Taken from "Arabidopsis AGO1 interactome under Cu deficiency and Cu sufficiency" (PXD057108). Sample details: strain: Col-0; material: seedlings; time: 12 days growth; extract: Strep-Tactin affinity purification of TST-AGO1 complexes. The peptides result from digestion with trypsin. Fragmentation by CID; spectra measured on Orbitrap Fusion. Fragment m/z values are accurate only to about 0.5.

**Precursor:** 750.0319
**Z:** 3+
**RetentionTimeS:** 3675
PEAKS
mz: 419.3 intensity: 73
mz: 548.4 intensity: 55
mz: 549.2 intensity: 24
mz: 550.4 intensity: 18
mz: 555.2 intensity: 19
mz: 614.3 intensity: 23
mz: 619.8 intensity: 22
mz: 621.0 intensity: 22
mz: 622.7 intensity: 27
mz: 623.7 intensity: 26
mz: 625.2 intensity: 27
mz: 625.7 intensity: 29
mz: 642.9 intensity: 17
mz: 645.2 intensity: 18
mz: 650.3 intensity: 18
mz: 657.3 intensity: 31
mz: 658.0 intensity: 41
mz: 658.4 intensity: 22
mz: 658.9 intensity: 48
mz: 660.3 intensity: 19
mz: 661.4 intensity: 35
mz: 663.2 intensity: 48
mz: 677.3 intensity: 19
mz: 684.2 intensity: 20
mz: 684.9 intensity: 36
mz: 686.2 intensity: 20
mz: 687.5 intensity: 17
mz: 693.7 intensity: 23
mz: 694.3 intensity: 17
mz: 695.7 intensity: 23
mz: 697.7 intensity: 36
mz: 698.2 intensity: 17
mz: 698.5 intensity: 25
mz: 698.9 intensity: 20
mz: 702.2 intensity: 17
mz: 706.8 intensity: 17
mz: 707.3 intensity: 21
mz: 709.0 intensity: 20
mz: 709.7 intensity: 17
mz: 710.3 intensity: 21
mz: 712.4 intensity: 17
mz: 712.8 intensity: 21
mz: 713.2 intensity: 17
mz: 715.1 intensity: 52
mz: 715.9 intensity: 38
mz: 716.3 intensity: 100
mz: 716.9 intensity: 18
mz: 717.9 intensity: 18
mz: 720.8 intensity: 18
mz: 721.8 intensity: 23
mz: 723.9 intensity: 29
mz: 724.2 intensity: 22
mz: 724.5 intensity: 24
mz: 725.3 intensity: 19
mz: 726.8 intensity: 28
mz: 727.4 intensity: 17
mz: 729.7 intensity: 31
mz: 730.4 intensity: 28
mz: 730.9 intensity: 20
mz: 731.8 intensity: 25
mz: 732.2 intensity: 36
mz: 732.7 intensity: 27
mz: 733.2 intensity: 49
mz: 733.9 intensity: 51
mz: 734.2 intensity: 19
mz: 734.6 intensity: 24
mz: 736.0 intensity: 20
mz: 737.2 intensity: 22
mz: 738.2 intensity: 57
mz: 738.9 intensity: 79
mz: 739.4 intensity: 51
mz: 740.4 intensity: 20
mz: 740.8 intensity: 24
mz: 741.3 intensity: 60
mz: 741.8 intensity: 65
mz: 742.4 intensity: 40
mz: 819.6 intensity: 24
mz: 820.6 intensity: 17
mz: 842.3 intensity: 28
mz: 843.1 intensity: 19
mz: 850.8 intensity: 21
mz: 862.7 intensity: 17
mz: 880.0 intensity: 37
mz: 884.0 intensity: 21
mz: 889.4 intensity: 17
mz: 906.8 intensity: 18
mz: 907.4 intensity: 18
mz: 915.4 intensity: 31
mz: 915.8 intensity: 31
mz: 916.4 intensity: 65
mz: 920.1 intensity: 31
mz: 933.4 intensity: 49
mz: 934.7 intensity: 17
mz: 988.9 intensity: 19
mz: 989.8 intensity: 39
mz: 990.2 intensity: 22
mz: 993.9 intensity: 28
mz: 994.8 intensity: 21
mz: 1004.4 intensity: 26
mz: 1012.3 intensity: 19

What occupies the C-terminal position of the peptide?
Residue: arginine (R).

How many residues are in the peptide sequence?
Number of residues: 20.

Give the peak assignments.
419.3 is y_3+, 548.4 is y_4+, 549.2 is y_4+ isotope, 661.4 is y_5+, 819.6 is y_7+, 915.8 is b_17++, 933.4 is y_8+, 1004.4 is y_9+

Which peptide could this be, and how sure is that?
DFPLSHGQTNFANASLEFPR
Posterior probability: 99%

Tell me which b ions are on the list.
b17.

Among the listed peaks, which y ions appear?
y3, y4, y5, y7, y8 and y9.

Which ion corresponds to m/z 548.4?
m/z 548.4 is assigned as y_4+, that is, the last 4 residues (EFPR), charge 1+.